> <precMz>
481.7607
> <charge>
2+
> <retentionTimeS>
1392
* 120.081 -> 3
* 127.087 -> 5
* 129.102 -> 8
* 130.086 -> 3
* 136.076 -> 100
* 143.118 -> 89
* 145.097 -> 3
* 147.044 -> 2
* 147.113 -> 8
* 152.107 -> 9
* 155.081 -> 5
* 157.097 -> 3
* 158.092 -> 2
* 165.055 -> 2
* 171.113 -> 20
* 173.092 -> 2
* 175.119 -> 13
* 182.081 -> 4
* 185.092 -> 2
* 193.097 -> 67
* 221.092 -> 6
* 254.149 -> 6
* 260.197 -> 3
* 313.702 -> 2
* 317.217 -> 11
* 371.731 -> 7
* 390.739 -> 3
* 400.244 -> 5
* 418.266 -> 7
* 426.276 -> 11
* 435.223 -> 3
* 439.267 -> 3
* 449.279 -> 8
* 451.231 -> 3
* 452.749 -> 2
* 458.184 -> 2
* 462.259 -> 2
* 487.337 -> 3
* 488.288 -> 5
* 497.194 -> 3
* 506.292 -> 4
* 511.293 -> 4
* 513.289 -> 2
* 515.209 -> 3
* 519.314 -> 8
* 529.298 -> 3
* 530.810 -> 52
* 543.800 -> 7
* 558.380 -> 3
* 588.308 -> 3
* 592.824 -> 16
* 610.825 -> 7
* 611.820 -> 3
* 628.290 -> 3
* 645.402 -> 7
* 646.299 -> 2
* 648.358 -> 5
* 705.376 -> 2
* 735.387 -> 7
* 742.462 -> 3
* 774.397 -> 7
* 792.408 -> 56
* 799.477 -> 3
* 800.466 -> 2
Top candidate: AVGSETTGLK
ID confidence: 0.99
Alternative assignments: none found
PTMs: none
Formula: C40H71N11O16
Error: -1.2 ppm
Precursor neutral mass: 961.507 Da
Order not shown by the fragments: A1-V2
Peak annotations:
| m/z | ion |
|---|---|
| 129.102 | y1-H2O |
| 130.086 | y1-NH3 |
| 143.118 | a2 |
| 147.113 | y1 |
| 171.113 | b2 |
| 260.197 | y2 |
| 317.217 | y3 |
| 418.266 | y4 |
| 519.314 | y5 |
| 628.290 | b7-H2O |
| 646.299 | b7 |
| 648.358 | y6 |
| 735.387 | y7 |
| 774.397 | y8-H2O |
| 792.408 | y8 |

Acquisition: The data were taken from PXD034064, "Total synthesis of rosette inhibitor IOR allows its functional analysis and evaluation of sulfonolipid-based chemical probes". The study examines the function and protein binding partners of the bacterial sulfonolipid IOR-1A, an inhibitor of rosette formation in the choanoflagellate Salpingoeca rosetta. Synthetic photoaffinity IOR probes were applied to live cells or lysates of S. rosetta and of the bacteria Algoriphagus machipongonensis and Echinicola pacifica. After UV crosslinking, probe-bound proteins were enriched and identified by chemical proteomics. The proteins were cleaved with trypsin.